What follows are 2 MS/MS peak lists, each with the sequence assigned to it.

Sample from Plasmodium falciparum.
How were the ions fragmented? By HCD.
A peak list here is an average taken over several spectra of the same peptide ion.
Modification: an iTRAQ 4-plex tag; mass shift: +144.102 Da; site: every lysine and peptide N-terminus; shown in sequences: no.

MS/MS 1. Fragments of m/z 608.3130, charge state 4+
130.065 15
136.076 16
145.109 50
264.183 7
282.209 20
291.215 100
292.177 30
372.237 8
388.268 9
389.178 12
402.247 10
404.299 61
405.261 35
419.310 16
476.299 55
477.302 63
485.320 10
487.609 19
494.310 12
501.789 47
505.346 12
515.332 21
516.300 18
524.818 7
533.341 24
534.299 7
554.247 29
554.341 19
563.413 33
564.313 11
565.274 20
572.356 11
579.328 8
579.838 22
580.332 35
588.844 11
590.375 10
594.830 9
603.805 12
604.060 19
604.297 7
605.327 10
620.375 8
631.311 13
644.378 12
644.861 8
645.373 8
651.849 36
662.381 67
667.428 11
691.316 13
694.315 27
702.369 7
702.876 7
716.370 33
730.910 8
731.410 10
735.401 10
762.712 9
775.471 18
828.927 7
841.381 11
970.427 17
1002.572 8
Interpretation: YQEEFEHFQQELDKK (high, 99%)
Chemical formula: C102[13C]9H164N25[15N]3O33
Bond coverage: 9 of 14
Fragment ions: y1 = 291.22, y8 2+ = 662.38, cleaved tag = 145.11, y7-NH3 2+ = 580.33, y2 = 563.41, b7 2+ = 554.25, b4 = 694.32, y7-H2O 2+ = 579.84, y2 2+ = 282.21, b3 = 565.27, y9 3+ = 487.61, precursor-NH3 4+ = 604.06, y6-NH3 2+ = 516.30, b6 = 970.43, immonium Y = 136.08, precursor-H2O 4+ = 603.81, b5 = 841.38, y7 2+ = 588.84, y9 2+ isotope = 731.41, y9 2+ = 730.91, y6 2+ = 524.82

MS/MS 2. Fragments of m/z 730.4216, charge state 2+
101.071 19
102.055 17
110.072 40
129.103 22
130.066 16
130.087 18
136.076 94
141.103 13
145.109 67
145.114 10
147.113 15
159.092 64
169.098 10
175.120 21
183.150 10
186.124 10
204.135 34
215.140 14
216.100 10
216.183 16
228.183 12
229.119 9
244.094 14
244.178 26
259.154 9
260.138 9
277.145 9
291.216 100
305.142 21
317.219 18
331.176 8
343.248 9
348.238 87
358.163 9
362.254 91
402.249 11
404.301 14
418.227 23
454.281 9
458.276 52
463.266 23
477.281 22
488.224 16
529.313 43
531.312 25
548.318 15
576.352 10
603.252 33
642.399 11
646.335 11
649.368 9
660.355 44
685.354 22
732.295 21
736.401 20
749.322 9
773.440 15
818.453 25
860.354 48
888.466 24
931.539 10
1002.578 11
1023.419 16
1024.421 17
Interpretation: VVDALGNAIDGK (high, 99%)
Chemical formula: C58[13C]6H110N16[15N]2O20
Bond coverage: 9 of 11
Fragment ions: y1 = 291.22, y2 = 348.24, cleaved tag = 145.11, b3 = 458.28, b4 = 529.31, b1 = 244.18, y7 = 818.45, y3 = 463.27, a1 = 216.18, y9 = 1002.58, b5 = 642.40, y8 = 931.54, y4 = 576.35, b2 = 343.25